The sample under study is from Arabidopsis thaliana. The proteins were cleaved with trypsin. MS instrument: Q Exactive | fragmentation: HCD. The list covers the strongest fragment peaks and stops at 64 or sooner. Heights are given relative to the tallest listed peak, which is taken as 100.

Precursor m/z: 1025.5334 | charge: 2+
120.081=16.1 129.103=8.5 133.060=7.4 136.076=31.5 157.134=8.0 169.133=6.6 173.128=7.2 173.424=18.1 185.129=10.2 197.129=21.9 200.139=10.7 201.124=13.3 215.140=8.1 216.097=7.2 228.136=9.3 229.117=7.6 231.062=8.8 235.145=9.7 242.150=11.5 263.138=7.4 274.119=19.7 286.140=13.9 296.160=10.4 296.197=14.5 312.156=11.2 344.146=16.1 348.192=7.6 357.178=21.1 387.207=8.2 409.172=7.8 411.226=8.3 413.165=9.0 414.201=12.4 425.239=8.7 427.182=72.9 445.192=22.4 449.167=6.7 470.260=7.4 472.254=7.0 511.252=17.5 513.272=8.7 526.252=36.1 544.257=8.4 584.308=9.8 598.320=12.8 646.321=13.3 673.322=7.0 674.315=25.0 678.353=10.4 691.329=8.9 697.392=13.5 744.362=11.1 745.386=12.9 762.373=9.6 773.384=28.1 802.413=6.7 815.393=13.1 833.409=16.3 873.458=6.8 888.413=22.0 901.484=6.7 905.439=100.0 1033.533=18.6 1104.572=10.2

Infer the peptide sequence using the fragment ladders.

A precursor at m/z 1025.5334 with charge 2+ means a neutral mass of 2049.052 Da.

y ladder, starting at 19.018 for water plus a proton, read from the C-terminus:
y1 133.060: +114.042 = N
y? 905.439: +772.379 = a gap, not read here
y? 1033.533: +128.094 = K
y? 1104.572: +71.039 = A
The whole peptide (MH+) lies 945.49 above the last y ion, matching a gap, not read here

b series, N-terminal end first, starting from the mass of a proton (1.007):
b2 231.062: +230.055 = a gap consistent with D + D
b3 344.146: +113.084 = L/I
b4 445.192: +101.046 = T
b5 544.257: +99.065 = V
b6 691.329: +147.072 = F
b7 762.373: +71.044 = A
b8 833.409: +71.036 = A

The complement of y 1104.572 lies 113.09 from b 833.409: L/I

Reading, N- to C-terminus: <gap 230.055>LTVFAALAK<gap 772.379>N (unresolved stretches are given as masses). Mass does not tell L from I, so L stands for either.

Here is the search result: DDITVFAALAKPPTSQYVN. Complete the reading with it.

DD weighs 230.054, for the gap of 230.055.
PPTSQYV weighs 772.376, for the gap of 772.379.
Peptide mass: 2049.042 Da (calculated).

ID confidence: firm, 99%
Labelled peaks:
120.081: imm(F)
133.060: y1
136.076: imm(Y)
157.134: internal-AL-CO
173.128: internal-TV-CO
185.129: internal-AL
197.129: internal-IT-H2O
200.139: internal-AK
201.124: internal-TV
215.140: internal-IT
216.097: internal-SQ
229.117: internal-DI
231.062: b2
235.145: internal-YV-CO
263.138: internal-YV
286.140: internal-PTS
296.160: internal-PPT
344.146: b3
348.192: internal-TVF
414.201: internal-PTSQ
427.182: b4-H2O
445.192: b4
511.252: internal-PPTSQ
526.252: b5-H2O
544.257: b5
673.322: b6-H2O
674.315: internal-PPTSQY
691.329: b6
744.362: b7-H2O
745.386: y14-NH3 2+
762.373: b7
815.393: b8-H2O
833.409: b8
888.413: y8-NH3
901.484: y17-H2O 2+
905.439: y8
1033.533: y9
1104.572: y10